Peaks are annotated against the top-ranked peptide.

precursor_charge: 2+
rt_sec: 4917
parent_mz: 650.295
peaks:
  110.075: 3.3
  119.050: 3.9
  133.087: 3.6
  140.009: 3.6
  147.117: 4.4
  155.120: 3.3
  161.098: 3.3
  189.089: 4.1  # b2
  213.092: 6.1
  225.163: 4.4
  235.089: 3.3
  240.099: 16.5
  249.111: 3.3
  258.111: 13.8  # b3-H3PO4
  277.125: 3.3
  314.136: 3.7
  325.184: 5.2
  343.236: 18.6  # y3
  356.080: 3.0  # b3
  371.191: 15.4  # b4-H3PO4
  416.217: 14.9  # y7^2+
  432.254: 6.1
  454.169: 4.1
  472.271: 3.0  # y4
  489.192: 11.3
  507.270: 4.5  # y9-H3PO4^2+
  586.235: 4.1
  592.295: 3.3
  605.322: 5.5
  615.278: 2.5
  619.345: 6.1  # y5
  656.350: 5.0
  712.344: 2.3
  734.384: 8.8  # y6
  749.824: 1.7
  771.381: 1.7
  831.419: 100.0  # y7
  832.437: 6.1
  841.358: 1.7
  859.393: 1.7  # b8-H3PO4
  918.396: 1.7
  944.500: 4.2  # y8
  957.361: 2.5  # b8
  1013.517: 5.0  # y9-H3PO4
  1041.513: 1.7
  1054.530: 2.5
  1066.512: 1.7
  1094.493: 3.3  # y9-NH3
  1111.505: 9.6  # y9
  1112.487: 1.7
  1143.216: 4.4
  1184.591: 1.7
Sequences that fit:
1. TSS[+79.9663]IPDFEPVK [99%]
PTMs: phosphorylation on S3 | Molecular formula: C55H87N12O22P | Calculated monoisotopic mass: 1298.5795 Da | Explained intensity: 61% | Cleavages seen: 7 of 10 | Order not shown by the fragments: T1-S2, P9-K11

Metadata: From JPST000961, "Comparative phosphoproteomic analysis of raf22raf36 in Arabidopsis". The biological material was derived from Arabidopsis thaliana. The proteins underwent trypsin digestion. These spectra were measured on TripleTOF 5600.